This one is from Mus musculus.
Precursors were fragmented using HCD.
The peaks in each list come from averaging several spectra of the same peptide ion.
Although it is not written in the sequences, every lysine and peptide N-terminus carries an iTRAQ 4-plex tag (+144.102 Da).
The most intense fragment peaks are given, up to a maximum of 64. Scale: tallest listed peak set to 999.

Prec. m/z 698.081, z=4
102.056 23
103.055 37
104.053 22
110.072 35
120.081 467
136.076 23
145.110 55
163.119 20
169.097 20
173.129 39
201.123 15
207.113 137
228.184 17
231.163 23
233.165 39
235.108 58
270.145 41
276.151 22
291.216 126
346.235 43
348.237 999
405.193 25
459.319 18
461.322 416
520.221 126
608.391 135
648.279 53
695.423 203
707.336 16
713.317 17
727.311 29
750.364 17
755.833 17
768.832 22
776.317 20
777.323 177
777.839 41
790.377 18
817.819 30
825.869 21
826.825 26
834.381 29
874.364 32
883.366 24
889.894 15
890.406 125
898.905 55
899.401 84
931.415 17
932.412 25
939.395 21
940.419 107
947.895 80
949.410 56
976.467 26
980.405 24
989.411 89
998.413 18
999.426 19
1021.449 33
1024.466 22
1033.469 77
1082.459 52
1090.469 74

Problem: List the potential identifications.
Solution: MEDQELMS[+79.9663]PEHTLETVSFLGK
Est. probability: 0.98

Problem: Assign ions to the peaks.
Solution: 291.216 y1, 348.237 y2, 461.322 y3, 231.163 y3^2, 608.391 y4, 695.423 y5, 276.151 b1, 405.193 b2, 520.221 b3, 648.279 b4, 777.323 b5, 890.406 b6, 1021.449 b7, 826.825 b12^2, 883.366 b13^2, 947.895 b14^2, 998.413 b15^2, 1090.469 b8-98, 727.311 b11-98^2, 777.839 b12-98^2, 817.819 b12-18^2, 834.381 b13-98^2, 874.364 b13-18^2, 898.905 b14-98^2, 989.411 b15-18^2, 1082.459 b17-18^2, 173.129 internal-TV-28, 201.123 internal-TV, 207.113 internal-SF-28, 235.108 internal-SF, 707.336 internal-PEHTLE, 102.056 E immonium, 104.053 M immonium, 110.072 H immonium, 120.081 F immonium, 145.110 tag ion, 899.401 b14-98^2 M+1

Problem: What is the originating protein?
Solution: Nestin (Nes, Q6P5H2), residues 616 to 636.

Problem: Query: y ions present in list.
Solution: y1, y2, y3, y4 and y5.

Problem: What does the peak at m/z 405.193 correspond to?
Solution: At m/z 405.193 the ion is b2, which denotes the first 2 residues (ME), charge 1+.